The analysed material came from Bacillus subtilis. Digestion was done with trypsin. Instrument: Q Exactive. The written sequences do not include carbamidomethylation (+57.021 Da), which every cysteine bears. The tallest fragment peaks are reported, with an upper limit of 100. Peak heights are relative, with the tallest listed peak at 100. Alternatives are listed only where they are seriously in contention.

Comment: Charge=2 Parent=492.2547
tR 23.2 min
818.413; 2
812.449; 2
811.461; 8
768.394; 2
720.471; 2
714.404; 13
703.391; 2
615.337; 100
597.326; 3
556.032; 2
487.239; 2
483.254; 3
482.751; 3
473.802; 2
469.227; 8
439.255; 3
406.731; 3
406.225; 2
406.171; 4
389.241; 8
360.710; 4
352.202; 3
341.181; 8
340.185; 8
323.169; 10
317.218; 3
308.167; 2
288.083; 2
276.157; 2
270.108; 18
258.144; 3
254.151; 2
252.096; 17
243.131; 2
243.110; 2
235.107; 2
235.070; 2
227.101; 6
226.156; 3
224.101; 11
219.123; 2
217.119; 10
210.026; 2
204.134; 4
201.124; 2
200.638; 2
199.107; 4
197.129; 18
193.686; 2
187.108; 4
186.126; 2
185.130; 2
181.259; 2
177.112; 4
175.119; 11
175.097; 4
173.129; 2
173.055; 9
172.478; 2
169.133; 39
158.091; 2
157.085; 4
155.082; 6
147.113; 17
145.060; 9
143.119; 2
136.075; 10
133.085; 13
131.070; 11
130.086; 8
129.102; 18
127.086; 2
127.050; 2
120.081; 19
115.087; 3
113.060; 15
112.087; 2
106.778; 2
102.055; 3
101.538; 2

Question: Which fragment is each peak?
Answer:
immonium E	102.055
y1-H2O	129.102
y1-NH3	130.086
a2	145.060
y1	147.113
b2	173.055
b3-H2O	252.096
int(GPV)	254.151
y2-H2O	258.144
b3	270.108
y2	276.157
y5²⁺	308.167
int(PEL)	340.185
y3	389.241
y7²⁺	406.225
int(VPEL)	439.255
int(PELE)	469.227
p-H2O²⁺	483.254
y5-H2O	597.326
y5	615.337
y6	714.404
y7	811.461

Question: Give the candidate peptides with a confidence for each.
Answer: DGPVPELEK
Est. probability: 99%

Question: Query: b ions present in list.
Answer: b2 and b3.

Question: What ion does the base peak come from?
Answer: m/z: 615.337 | Ion: y5 | Description: the last 5 residues (PELEK), charge 1+

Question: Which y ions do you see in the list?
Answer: y1, y2, y3, y5, y6 and y7.

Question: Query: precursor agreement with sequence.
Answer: m/z (calc) = 492.2558; error = -2.3 ppm.